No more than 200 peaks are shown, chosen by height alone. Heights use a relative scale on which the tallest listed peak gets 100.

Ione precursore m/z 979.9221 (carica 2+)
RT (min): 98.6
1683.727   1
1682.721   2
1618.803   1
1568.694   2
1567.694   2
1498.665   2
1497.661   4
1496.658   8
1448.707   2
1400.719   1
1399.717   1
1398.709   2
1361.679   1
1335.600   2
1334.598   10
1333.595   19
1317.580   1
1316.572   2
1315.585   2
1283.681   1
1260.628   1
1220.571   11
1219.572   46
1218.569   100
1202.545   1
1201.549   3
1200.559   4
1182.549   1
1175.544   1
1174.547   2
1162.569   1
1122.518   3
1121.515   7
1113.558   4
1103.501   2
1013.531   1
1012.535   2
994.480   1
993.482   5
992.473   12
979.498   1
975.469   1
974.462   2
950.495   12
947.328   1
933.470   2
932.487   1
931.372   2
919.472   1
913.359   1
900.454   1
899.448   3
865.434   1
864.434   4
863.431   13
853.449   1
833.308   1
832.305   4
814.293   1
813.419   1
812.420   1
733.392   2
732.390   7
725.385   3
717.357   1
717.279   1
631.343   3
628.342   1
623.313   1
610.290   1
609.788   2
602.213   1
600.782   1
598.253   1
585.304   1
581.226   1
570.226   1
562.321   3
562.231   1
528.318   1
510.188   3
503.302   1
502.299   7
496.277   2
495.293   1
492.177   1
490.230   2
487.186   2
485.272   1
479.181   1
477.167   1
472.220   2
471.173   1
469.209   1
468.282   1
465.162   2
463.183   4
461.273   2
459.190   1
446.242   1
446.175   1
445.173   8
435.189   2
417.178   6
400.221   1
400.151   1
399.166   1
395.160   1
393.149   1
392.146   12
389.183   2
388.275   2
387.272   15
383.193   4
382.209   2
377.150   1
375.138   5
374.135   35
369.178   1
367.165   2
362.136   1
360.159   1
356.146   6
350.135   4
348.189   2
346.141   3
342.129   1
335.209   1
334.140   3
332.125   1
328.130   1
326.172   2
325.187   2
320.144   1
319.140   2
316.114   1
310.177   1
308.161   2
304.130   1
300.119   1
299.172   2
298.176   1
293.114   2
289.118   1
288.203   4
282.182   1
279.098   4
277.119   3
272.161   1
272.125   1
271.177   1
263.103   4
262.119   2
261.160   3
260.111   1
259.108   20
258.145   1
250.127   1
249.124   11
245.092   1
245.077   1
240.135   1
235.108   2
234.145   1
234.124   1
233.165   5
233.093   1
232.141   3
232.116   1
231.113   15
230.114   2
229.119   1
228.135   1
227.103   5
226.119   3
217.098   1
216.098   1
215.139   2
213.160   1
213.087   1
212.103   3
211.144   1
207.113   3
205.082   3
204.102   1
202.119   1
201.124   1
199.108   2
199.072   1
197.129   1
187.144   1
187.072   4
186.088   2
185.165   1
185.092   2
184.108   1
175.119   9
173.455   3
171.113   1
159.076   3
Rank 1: EFDAYDPEEMTEDVIR
Reliability: 99%
Competing matches: none
Mods: none
Calculated monoisotopic mass: 1957.8251 Da
Backbone bonds with an ion: 14 of 15
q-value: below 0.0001
Taxon: Fusobacterium nucleatum
Assignments:
m/z 159.076: int DA-CO
m/z 175.119: y1
m/z 185.092: int DP-CO
m/z 185.165: int VI-CO
m/z 187.072: int DA
m/z 199.108: int PE-CO
m/z 207.113: int AY-CO
m/z 213.087: int DP
m/z 213.160: int VI
m/z 227.103: int PE
m/z 235.108: int AY
m/z 245.077: int ED
m/z 249.124: a2
m/z 250.127: a2 isotope
m/z 259.108: b2-H2O
m/z 260.111: b2-H2O isotope
m/z 263.103: int FD
m/z 271.177: y2-NH3
m/z 277.119: b2
m/z 279.098: int YD
m/z 288.203: y2
m/z 334.140: int FDA
m/z 342.129: int DPE
m/z 350.135: int DAY
m/z 356.146: int PEE
m/z 362.136: int EMT
m/z 374.135: b3-H2O
m/z 375.138: b3-H2O isotope
m/z 387.272: y3
m/z 388.275: y3 isotope
m/z 392.146: b3
m/z 393.149: b3 isotope
m/z 435.189: a4
m/z 445.173: b4-H2O
m/z 446.175: b4-H2O isotope
m/z 463.183: b4
m/z 465.162: int DAYD
m/z 471.173: int DPEE
m/z 477.167: int MTED
m/z 485.272: y4-NH3
m/z 487.186: int PEEM
m/z 502.299: y4
m/z 503.302: y4 isotope
m/z 600.782: y10-H2O(2+)
m/z 609.788: y10(2+)
m/z 610.290: y10(2+) isotope
m/z 631.343: y5
m/z 717.279: int PEEMTE
m/z 732.390: y6
m/z 733.392: y6 isotope
m/z 863.431: y7
m/z 864.434: y7 isotope
m/z 865.434: y7 2nd isotope
m/z 974.462: y8-H2O
m/z 975.469: y8-H2O isotope
m/z 992.473: y8
m/z 993.482: y8 isotope
m/z 994.480: y8 2nd isotope
m/z 1103.501: y9-H2O
m/z 1121.515: y9
m/z 1122.518: y9 isotope
m/z 1200.559: y10-H2O
m/z 1218.569: y10
m/z 1219.572: y10 isotope
m/z 1220.571: y10 2nd isotope
m/z 1315.585: y11-H2O
m/z 1316.572: y11-NH3
m/z 1317.580: y11-NH3 isotope
m/z 1333.595: y11
m/z 1334.598: y11 isotope
m/z 1335.600: y11 2nd isotope
m/z 1496.658: y12
m/z 1497.661: y12 isotope
m/z 1498.665: y12 2nd isotope
m/z 1567.694: y13
m/z 1568.694: y13 isotope
m/z 1682.721: y14
m/z 1683.727: y14 isotope

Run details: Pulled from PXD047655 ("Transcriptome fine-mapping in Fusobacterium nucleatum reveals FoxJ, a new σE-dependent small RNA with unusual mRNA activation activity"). Material from Fusobacterium nucleatum subsp. nucleatum ATCC 23726 was analysed. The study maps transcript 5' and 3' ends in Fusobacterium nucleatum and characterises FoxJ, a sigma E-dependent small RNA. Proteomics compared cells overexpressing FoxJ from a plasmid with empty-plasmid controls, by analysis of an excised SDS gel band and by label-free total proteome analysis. Conditions of this sample: strain: ATCC 23726; material: cells; genome: NZ_CP028109.1. Protease for the digest: trypsin. Acquisition details: instrument Orbitrap Fusion, fragmentation HCD.